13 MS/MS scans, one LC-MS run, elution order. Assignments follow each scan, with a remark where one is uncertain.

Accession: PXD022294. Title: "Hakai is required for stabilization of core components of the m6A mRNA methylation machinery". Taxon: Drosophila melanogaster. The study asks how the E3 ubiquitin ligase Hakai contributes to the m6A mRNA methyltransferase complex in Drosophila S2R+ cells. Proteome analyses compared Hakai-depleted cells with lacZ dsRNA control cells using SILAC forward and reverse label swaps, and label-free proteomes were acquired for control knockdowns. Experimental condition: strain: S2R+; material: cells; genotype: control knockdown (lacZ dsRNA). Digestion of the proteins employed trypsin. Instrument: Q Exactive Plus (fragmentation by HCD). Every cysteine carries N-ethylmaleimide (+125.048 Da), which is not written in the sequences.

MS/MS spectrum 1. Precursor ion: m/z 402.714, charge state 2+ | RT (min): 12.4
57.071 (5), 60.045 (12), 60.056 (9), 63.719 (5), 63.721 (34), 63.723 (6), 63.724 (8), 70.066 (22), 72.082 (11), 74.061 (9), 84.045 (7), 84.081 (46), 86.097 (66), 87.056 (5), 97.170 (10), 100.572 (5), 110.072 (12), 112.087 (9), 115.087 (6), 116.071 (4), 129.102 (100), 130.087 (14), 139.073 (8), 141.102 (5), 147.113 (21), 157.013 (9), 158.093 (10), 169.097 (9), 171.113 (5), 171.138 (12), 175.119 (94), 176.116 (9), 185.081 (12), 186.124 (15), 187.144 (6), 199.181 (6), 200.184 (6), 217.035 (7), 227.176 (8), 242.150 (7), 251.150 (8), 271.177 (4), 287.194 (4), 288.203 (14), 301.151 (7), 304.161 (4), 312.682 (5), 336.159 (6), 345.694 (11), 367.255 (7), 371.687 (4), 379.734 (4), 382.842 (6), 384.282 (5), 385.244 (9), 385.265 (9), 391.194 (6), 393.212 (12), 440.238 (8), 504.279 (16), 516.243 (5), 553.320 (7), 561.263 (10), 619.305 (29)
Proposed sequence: GKDLTDR
Confidence in the match: 25%
Close rivals: another sequence or form (75%)
Annotated peaks: 74.061 = Imm-T, 84.081 = Imm-K-NH3, 86.097 = Imm-L/I, 112.087 = Imm-R-NH3, 158.093 = y1-NH3+, 169.097 = b2-NH3+, 175.119 = y1+, 186.124 = b2+, 301.151 = b3+, 391.194 = y3+, 504.279 = y4+, 619.305 = y5+

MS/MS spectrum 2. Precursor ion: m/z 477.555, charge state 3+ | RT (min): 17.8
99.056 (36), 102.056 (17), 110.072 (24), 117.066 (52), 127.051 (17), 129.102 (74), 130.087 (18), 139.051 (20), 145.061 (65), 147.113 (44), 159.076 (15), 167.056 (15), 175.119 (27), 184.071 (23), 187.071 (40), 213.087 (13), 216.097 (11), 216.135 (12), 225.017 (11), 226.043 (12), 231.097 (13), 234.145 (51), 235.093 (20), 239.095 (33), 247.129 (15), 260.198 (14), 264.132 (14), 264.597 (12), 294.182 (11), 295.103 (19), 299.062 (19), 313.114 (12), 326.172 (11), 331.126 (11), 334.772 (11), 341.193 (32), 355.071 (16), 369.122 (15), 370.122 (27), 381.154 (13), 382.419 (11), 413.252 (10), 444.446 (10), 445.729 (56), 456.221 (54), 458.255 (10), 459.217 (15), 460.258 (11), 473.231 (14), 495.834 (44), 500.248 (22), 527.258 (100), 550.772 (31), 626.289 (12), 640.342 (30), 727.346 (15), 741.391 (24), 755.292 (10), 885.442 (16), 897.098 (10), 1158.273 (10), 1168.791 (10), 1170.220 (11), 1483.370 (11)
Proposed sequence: unidentified

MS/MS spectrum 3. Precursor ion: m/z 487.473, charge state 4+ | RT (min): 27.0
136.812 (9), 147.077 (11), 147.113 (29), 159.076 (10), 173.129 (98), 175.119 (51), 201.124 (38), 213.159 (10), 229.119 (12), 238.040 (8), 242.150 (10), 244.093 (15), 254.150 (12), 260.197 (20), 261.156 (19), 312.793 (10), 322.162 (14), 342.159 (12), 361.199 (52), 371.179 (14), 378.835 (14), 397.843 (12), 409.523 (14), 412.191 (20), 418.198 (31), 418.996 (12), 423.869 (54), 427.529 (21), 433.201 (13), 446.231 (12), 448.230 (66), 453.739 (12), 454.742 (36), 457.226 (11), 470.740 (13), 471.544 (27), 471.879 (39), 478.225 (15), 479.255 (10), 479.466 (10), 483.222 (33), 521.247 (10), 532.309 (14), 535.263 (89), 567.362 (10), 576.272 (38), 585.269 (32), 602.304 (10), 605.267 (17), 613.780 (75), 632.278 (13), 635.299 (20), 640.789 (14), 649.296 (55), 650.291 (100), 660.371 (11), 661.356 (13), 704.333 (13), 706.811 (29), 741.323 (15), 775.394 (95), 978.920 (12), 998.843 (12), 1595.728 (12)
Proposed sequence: no reliable match

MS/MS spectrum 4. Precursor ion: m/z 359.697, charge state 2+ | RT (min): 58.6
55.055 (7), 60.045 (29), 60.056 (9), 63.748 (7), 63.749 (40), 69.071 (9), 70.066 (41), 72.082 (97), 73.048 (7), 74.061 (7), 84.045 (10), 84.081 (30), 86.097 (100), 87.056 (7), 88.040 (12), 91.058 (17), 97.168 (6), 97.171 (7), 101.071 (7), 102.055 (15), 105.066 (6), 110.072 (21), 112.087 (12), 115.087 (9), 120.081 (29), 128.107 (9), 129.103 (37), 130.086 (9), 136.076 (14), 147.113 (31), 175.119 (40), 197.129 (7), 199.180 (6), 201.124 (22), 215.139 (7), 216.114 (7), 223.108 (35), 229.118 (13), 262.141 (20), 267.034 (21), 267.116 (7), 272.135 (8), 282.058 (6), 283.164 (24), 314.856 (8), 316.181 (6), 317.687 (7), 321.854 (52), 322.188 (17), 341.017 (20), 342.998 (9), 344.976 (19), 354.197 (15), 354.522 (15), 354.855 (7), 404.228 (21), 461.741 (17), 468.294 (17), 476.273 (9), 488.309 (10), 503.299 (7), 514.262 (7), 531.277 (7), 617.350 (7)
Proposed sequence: no peptide assigned

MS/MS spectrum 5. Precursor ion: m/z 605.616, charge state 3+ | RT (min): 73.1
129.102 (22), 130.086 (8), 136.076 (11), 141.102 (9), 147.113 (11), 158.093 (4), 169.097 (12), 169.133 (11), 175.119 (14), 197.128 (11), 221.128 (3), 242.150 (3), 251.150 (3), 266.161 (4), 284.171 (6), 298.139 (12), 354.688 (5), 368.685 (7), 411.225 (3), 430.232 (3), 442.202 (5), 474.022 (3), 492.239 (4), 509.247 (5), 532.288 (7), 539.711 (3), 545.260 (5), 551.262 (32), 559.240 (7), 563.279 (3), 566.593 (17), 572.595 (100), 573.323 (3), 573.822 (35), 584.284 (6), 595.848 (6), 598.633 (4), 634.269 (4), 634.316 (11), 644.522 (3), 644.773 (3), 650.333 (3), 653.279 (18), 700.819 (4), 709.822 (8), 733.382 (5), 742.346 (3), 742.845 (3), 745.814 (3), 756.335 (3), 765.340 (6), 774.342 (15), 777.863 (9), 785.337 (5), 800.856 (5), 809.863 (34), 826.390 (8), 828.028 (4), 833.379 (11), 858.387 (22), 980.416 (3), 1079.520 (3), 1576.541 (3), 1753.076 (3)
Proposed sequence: no reliable match

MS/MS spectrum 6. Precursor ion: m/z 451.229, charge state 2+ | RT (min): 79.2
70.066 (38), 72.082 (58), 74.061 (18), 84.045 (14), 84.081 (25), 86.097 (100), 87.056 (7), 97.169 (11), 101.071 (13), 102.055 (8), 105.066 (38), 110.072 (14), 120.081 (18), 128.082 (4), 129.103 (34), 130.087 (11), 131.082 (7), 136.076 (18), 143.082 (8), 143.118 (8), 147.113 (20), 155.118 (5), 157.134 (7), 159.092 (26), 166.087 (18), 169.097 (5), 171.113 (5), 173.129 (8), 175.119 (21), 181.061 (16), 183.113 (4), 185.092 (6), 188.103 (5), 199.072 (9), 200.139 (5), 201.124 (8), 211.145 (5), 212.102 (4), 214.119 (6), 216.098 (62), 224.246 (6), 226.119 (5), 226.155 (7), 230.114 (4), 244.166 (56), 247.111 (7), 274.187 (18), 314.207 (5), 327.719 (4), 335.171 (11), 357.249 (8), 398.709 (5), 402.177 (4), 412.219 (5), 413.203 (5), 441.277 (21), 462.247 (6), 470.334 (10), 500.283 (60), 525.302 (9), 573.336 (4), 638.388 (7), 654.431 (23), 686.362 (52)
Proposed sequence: SQWPEVR
Confidence in the match: 50%
Close rivals: another sequence or form (50%)
Annotated peaks: 70.066 = Imm-P, 72.082 = Imm-V, 84.045 = Imm-E-H2O, 101.071 = Imm-Q, 102.055 = Imm-E, 159.092 = Imm-W, 175.119 = y1+, 188.103 = a2+, 199.072 = b2-NH3+, 216.098 = b2+, 274.187 = y2+, 335.171 = y5-NH3++, 398.709 = y6-H2O++, 402.177 = b3+, 500.283 = y4+, 686.362 = y5+

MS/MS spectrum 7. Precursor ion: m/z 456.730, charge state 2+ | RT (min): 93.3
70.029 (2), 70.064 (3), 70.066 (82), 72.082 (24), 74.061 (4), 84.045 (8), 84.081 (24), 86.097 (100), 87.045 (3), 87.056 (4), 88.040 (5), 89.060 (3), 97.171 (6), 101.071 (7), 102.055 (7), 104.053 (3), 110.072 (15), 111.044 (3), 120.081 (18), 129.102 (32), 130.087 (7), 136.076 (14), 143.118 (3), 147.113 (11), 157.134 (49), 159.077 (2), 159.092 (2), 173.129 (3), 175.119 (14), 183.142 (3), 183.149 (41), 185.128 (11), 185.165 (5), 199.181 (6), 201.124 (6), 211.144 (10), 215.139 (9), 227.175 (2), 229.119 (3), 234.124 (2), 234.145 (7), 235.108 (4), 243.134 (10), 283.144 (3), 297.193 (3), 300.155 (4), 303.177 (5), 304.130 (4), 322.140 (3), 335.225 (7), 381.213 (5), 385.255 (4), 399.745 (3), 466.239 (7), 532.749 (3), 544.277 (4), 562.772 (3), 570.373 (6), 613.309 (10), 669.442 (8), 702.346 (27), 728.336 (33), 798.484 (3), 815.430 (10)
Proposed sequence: ALDFYQR
Confidence in the match: 65%
Close rivals: another sequence or form (35%)
Annotated peaks: 84.045 = Imm-Q-NH3, 86.097 = Imm-L/I, 88.040 = Imm-D, 101.071 = Imm-Q, 120.081 = Imm-F, 136.076 = Imm-Y, 157.134 = a2+, 175.119 = y1+, 185.128 = b2+, 300.155 = b3+, 303.177 = y2+, 466.239 = y3+, 613.309 = y4+, 728.336 = y5+

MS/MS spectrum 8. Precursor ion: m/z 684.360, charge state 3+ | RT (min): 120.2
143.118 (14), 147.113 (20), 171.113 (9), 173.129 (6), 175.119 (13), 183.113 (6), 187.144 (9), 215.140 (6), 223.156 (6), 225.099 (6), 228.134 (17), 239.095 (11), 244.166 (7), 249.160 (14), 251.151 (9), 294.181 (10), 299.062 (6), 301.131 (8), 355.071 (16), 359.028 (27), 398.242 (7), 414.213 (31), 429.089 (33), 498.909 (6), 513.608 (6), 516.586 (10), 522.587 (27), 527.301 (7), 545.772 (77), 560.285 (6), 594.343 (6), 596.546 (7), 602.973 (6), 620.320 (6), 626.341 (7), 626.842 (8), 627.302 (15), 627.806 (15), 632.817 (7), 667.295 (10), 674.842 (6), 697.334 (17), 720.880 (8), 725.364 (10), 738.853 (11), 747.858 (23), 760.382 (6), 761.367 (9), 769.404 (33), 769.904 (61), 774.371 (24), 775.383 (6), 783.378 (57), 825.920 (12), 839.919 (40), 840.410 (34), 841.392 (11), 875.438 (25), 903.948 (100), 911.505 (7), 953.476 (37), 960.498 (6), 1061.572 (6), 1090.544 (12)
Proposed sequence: LRYHSQAAAEHETALAGIL
Confidence in the match: 90%
PTMs: none | Bond coverage: 8 of 18 | Protein match: NPC1 protein (Npc1a, Q9U5W1) | Position in protein: 1269-1287
Annotated peaks: 632.817 = b11++, 697.334 = b12++, 738.853 = b13-H2O++, 747.858 = b13++, 774.371 = b14-H2O++, 783.378 = b14++, 839.919 = b15++, 875.438 = b16++, 903.948 = b17++, 960.498 = b18++

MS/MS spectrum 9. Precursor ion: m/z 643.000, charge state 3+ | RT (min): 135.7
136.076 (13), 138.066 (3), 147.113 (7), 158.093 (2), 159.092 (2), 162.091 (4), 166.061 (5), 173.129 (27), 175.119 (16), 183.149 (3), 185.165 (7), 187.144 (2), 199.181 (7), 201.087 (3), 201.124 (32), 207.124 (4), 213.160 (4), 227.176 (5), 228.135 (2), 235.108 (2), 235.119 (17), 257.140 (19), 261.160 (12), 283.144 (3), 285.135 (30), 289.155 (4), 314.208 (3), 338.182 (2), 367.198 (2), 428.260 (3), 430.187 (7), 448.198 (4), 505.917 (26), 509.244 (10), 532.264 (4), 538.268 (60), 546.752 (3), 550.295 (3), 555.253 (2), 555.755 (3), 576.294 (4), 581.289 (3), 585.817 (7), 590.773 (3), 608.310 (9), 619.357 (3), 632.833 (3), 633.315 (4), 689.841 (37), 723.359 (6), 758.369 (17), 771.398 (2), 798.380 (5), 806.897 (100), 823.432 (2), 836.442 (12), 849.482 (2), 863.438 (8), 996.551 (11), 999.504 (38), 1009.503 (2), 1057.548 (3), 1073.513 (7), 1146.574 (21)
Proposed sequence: none found

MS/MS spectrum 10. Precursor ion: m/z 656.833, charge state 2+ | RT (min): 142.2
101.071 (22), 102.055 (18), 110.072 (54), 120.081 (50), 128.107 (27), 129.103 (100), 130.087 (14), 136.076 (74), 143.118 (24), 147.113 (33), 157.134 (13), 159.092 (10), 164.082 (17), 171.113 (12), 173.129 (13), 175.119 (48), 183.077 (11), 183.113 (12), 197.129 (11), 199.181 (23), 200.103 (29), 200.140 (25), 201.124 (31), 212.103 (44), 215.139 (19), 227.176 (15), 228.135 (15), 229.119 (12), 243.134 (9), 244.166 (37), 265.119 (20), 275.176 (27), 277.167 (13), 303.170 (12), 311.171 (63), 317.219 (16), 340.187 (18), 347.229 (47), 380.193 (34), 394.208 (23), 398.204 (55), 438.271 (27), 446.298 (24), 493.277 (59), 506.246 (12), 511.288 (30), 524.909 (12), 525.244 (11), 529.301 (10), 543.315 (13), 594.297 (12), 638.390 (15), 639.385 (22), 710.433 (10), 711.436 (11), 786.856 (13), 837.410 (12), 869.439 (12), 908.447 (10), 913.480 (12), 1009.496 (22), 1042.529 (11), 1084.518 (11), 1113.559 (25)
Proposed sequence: AQAEFTTEFLR
Confidence in the match: 40%
Close rivals: another sequence or form (60%)
Annotated peaks: 101.071 = Imm-Q, 102.055 = Imm-E, 120.081 = Imm-F, 175.119 = y1+, 183.077 = b2-NH3+, 200.103 = b2+, 913.480 = y7+, 1042.529 = y8+, 1113.559 = y9+

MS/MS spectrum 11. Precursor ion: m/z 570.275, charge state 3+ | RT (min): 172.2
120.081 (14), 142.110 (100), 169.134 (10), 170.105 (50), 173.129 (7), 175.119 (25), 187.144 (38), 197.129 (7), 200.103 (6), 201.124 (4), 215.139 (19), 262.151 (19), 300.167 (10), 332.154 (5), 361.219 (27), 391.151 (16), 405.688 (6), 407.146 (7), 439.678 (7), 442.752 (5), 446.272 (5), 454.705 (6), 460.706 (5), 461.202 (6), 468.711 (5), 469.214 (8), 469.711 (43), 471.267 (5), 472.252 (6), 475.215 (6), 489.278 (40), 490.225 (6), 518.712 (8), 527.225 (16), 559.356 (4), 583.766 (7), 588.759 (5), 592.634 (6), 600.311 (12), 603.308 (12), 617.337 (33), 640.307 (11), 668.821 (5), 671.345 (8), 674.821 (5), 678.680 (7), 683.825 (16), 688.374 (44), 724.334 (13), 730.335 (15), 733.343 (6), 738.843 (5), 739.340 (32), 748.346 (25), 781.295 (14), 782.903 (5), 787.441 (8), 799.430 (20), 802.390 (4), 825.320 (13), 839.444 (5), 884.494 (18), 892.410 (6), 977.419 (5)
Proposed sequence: not identified

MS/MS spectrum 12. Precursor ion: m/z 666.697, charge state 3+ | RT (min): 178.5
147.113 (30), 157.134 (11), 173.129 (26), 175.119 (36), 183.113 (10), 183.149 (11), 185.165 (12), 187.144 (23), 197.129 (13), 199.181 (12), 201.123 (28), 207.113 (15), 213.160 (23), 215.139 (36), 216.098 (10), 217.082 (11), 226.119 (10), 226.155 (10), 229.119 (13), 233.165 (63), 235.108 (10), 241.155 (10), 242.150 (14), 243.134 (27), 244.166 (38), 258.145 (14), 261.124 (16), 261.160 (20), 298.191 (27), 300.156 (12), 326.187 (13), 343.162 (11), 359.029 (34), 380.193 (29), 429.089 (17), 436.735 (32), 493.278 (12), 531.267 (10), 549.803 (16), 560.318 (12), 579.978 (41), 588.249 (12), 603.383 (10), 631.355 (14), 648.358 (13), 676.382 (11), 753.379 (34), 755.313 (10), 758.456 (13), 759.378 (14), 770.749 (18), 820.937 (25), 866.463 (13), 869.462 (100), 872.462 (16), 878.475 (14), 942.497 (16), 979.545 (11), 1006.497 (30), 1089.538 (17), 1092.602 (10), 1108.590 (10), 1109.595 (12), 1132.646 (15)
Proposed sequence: FLPPAQHVELLYDSLQK
Confidence in the match: 90%
PTMs: none | Bond coverage: 7 of 16
Annotated peaks: 147.113 = y1+, 233.165 = a2+, 258.145 = y2-NH3+, 261.160 = b2+, 531.267 = internal PPAQH, 579.978 = y15+++, 753.379 = y6+, 820.937 = y14++, 866.463 = y7+, 869.462 = y15++, 979.545 = y8+, 1108.590 = y9+, 1109.595 = y9+ isotope

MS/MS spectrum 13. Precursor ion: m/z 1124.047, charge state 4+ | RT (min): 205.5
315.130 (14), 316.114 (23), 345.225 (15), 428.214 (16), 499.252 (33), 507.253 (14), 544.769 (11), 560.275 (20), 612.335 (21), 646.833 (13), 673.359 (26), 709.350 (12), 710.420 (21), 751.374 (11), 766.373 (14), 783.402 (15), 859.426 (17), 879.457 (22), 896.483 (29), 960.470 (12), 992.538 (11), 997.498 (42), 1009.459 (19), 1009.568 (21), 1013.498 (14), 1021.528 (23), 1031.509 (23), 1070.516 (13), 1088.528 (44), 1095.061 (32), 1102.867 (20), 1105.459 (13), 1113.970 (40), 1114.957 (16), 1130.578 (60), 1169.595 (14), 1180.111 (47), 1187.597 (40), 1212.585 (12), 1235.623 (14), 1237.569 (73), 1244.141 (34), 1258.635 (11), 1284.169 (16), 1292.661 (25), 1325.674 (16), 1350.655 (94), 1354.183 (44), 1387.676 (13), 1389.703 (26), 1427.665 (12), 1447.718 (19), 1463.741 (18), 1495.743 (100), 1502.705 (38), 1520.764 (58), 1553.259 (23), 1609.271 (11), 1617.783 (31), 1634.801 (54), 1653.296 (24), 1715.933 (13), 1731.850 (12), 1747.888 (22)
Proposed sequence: unidentified
A peptide near this m/z would explain some peaks: AINEALNGLLIDEEDYQGLR, 2+, precursor 1123.57. Ions: 345.225 = y3+, 428.214 = b4+, 499.252 = b5+, 612.335 = b6+, 751.374 = y6+, 783.402 = b8+, 896.483 = b9+, 1009.459 = y8+, 1009.568 = b10+, 1237.569 = y10+, 1350.655 = y11+, 1463.741 = y12+, 1520.764 = y13+, 1634.801 = y14+, 1747.888 = y15+